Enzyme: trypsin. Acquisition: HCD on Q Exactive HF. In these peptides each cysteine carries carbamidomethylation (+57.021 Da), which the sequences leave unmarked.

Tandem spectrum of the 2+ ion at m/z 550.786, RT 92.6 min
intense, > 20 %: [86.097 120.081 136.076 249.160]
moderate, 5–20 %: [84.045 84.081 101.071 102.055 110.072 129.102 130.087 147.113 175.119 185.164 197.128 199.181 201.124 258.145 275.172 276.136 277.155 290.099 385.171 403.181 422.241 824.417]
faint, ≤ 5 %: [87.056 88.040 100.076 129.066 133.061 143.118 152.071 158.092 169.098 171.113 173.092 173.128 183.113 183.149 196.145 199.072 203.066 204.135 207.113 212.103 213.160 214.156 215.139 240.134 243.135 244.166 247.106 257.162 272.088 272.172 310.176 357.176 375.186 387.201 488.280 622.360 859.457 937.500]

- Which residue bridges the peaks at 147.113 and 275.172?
  The gap comes to 128.059. The residue that fits is glutamine (Q), residue mass 128.059.

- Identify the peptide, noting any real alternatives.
  #1 YLSDSIFQK 99%

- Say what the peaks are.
  84.045 (imm Q-NH3) | 84.081 (imm K-NH3) | 86.097 (imm L/I) | 88.040 (imm D) | 101.071 (imm Q) | 120.081 (imm F) | 129.102 (y1-H2O) | 130.087 (y1-NH3) | 136.076 (imm Y) | 147.113 (y1) | 173.128 (internal-LS-CO) | 183.113 (internal-LS-H2O) | 201.124 (internal-LS) | 203.066 (internal-SD) | 249.160 (a2) | 257.162 (y2-H2O) | 258.145 (y2-NH3) | 272.088 (internal-SDS-H2O) | 275.172 (y2) | 276.136 (internal-FQ) | 277.155 (b2) | 290.099 (internal-SDS) | 403.181 (internal-LSDS) | 422.241 (y3) | 622.360 (y5) | 824.417 (y7) | 937.500 (y8)

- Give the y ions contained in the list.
  y1, y2, y3, y5, y7 and y8.

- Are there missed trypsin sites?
  Zero missed sites.

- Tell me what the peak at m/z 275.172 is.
  m/z 275.172 corresponds to y2, i.e. the last 2 residues (QK), charge 1+.

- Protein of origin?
  Suppressor of Ty 6 homolog (emb-5, P34703, Caenorhabditis elegans), residues 657 to 665.